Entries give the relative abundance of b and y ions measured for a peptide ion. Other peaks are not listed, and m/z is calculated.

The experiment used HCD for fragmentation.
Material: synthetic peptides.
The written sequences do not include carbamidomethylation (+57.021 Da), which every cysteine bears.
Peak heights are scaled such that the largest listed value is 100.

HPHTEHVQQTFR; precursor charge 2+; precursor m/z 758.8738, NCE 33
[175.119,8][y1] [235.119,100][b2] [641.818,62][y10 2+] [679.352,10][y5] [690.344,62][y11 2+] [778.421,12][y6]
[915.480,12][y7] [1044.522,19][y8] [1145.570,56][y9] [1282.629,57][y10]

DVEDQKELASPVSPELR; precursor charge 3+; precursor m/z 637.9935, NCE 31
[175.119,9][y1] [215.103,17][b2] [257.653,5][y4 2+] [288.203,18][y2] [301.169,4][y5 2+] [344.145,5][b3]
[399.229,61][y7 2+] [442.745,15][y8 2+] [514.298,36][y4] [601.330,100][y5] [700.399,32][y6] [784.918,5][y14 2+]
[797.452,83][y7] [844.368,13][b7] [849.439,16][y15 2+] [869.431,4][b16 2+] [884.484,26][y8] [955.521,14][y9]
[957.452,11][b8] [1028.490,10][b9] [1068.605,5][y10] [1115.521,7][b10]

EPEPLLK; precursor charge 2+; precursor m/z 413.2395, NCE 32
[147.113,58][y1] [227.103,29][b2] [260.197,47][y2] [348.718,14][y6 2+] [373.281,16][y3] [470.334,100][y4]
[599.376,16][y5]

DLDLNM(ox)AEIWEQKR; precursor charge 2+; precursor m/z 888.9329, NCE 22
[175.119,31][y1] [229.118,11][b2] [303.214,14][y2] [344.145,50][b3] [431.272,30][y3] [457.229,12][b4]
[560.315,32][y4] [571.272,10][b5] [603.800,6][y9 2+] [660.822,45][y10 2+] [717.364,100][y11 2+] [718.308,19][b6]
[746.394,67][y5] [774.877,81][y12 2+] [789.345,11][b7] [831.419,65][y13 2+] [859.478,43][y6] [918.387,23][b8]
[988.521,30][y7] [1031.471,20][b9] [1059.558,35][y8] [1206.594,19][y9] [1217.551,7][b10] [1320.636,15][y10]

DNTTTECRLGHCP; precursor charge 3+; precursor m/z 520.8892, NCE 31
[116.071,100][y1] [230.077,54][b2] [276.101,52][y2] [331.125,9][b3] [450.202,26][y7 2+] [565.247,68][y9 2+]
[615.771,47][y10 2+] [643.283,8][b11 2+] [666.295,58][y11 2+] [899.397,8][y7]

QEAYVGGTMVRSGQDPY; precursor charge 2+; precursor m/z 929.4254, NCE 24
[258.108,26][b2] [279.134,73][y2] [329.146,33][b3] [394.161,18][y3] [492.209,30][b4] [591.277,23][b5]
[648.299,3][b6] [666.273,5][y6] [683.825,5][y13 2+] [765.356,4][y14 2+] [790.362,12][b15 2+] [822.374,23][y7]
[865.396,3][y16 2+] [921.442,16][y8] [1036.477,4][b10] [1052.483,13][y9] [1153.531,7][y10] [1192.578,6][b11]
[1210.552,18][y11] [1267.574,100][y12] [1366.642,32][y13] [1464.690,5][b14] [1529.705,12][y14] [1579.717,18][b15]
[1600.742,10][y15]

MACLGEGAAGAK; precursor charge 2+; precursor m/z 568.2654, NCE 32
[147.113,6][y1] [203.085,16][b2] [218.150,4][y2] [275.171,11][y3] [346.208,12][y4] [363.116,41][b3]
[467.227,12][y10 2+] [474.267,22][y6] [603.310,8][y7] [660.331,100][y8] [773.415,48][y9] [933.446,33][y10]
[1004.483,17][y11]

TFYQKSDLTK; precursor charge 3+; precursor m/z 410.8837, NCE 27
[147.113,18][y1] [248.160,12][y2] [249.123,19][b2] [346.203,3][y6 2+] [361.245,12][y3] [410.232,12][y7 2+]
[476.271,6][y4] [491.764,100][y8 2+] [563.304,31][y5] [565.298,41][y9 2+] [691.398,58][y6] [819.457,15][y7]
[982.520,1][y8]